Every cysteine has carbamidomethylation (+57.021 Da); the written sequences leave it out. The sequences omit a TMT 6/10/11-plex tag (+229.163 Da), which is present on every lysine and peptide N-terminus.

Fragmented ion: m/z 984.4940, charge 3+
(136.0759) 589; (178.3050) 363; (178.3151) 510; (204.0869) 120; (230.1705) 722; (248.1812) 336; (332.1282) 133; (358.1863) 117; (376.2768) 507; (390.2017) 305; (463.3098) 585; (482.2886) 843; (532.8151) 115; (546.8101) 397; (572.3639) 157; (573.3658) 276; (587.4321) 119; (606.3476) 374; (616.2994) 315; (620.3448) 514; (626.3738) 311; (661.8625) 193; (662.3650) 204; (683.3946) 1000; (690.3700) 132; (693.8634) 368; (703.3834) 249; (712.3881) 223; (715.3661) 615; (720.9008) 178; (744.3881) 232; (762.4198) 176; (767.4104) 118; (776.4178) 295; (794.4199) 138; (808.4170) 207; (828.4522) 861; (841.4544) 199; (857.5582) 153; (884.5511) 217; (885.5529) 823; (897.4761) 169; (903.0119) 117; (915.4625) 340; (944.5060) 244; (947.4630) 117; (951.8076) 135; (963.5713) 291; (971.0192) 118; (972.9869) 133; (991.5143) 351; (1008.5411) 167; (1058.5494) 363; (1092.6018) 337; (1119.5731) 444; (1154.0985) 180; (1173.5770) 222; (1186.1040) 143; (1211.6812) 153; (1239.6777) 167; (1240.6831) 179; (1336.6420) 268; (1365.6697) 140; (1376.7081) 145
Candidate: KFNDEFM[Oxidation]TQYDNNFGYSK
Confidence in the match: high, 99%
Mods: oxidation on M7
Elemental formula: C125[13C]12H198N27[15N]3O40S
Monoisotopic mass: 2950.4416 Da
Mass error: +6.3 ppm
Share of listed intensity explained: 44%
Backbone bonds with an ion: 14 of 17
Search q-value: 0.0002
Order not shown by the fragments: F2-D4, N13-F14
Fragment ions:
376.2768,y1
463.3098,y2
626.3738,y3
683.3946,y4
944.5060,y6
1058.5494,y7
1173.5770,y8
1336.6420,y9
587.4321,b1
963.5713,b4
482.2886,b4++
546.8101,b5++
1239.6777,b6
620.3448,b6++
693.8634,b7++
744.3881,b8++
808.4170,b9++
947.4630,b11++
1211.6812,a6
136.0759,imm(Y)
230.1705,tag ion
1240.6831,b6 13C

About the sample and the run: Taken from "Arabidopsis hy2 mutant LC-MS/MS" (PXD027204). The sample was taken from Arabidopsis thaliana. Conditions of this sample: strain: Col-4; material: seedlings; genotype: wild type; medium: half-strength Murashige and Skoog, 1% sucrose, agar; fraction: 5. Digested with trypsin. Which instrument and fragmentation? Orbitrap Fusion Lumos and HCD.